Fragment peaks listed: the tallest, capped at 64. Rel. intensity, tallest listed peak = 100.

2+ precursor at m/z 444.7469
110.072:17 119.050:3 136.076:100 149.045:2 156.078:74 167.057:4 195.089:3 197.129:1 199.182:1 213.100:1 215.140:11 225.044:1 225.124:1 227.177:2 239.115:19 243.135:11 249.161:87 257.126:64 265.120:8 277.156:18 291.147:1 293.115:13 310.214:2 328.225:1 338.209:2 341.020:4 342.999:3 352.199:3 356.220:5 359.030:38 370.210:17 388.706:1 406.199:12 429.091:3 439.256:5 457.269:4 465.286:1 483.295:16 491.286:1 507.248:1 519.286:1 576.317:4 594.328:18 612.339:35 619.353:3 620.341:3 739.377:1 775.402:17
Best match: LYELLTH - 99%
PTMs: none | Calculated monoisotopic mass: 887.4753 Da | Intensity explained: 87% | Order taken from the database: none
Interpreted peaks:
110.072 17 immonium H
119.050 3 n/a
136.076 100 immonium Y
149.045 2 n/a
156.078 74 y1
167.057 4 n/a
195.089 3 n/a
197.129 1 int. LT-H2O
199.182 1 int. LL-CO
213.100 1 n/a
215.140 11 int. LT
225.044 1 n/a
225.124 1 int. EL-H2O
227.177 2 int. LL
239.115 19 y2-H2O
243.135 11 int. EL
249.161 87 a2
257.126 64 y2
265.120 8 int. YE-CO
277.156 18 b2
291.147 1 n/a
293.115 13 int. YE
310.214 2 int. LLT-H2O
328.225 1 int. LLT
338.209 2 int. ELL-H2O
341.020 4 n/a
342.999 3 n/a
352.199 3 y3-H2O
356.220 5 int. ELL
359.030 38 n/a
370.210 17 y3
388.706 1 n/a
406.199 12 b3
429.091 3 n/a
439.256 5 n/a
457.269 4 int. ELLT
465.286 1 y4-H2O
483.295 16 y4
491.286 1 a4
507.248 1 n/a
519.286 1 b4
576.317 4 n/a
594.328 18 y5-H2O
612.339 35 y5
619.353 3 n/a
620.341 3 n/a
739.377 1 n/a
775.402 17 y6

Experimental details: The biological source of the sample is Homo sapiens. Precursors were fragmented using HCD.